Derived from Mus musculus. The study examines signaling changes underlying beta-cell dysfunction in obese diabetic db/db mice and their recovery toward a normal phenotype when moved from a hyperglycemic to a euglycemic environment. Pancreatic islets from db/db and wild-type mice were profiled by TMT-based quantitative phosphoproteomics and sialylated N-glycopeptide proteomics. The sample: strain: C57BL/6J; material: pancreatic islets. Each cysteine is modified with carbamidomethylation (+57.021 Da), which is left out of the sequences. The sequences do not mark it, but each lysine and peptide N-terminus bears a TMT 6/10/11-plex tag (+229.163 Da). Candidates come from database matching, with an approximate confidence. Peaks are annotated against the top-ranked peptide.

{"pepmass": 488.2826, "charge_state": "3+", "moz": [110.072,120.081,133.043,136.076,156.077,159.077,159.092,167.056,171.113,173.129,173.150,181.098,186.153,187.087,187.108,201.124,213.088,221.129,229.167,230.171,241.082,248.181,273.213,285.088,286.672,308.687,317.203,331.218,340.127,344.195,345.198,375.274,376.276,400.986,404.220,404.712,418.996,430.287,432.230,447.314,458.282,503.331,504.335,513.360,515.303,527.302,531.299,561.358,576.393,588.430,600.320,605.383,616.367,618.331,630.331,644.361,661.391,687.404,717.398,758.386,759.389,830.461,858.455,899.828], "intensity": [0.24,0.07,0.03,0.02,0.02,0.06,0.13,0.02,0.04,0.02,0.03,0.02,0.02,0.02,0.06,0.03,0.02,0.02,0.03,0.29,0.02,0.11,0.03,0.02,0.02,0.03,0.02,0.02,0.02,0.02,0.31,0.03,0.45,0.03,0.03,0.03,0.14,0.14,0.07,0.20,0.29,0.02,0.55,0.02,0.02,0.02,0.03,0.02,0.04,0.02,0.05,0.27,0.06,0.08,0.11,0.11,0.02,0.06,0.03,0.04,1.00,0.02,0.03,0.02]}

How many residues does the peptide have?
It contains 9 residues.

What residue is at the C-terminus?
Lysine, i.e. K.

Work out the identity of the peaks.
376.28 y1+; 447.31 y2+; 504.34 y3+; 605.38 y4+; 345.20 b1+; 458.28 b2+; 644.36 b3+; 759.39 b4+; 858.46 b5+; 317.20 a1+; 430.29 a2+; 616.37 a3+; 830.46 a5+; 159.08 internal TG; 173.13 internal VT-CO; 201.12 internal VT; 159.09 imm W; 230.17 tag ion

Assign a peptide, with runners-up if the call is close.
* DIWN[+0.9840]VTGAK (confident)

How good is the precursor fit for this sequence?
m/z calculated: 488.2817. Resulting error: +1.8 ppm.

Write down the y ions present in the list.
y1, y2, y3 and y4.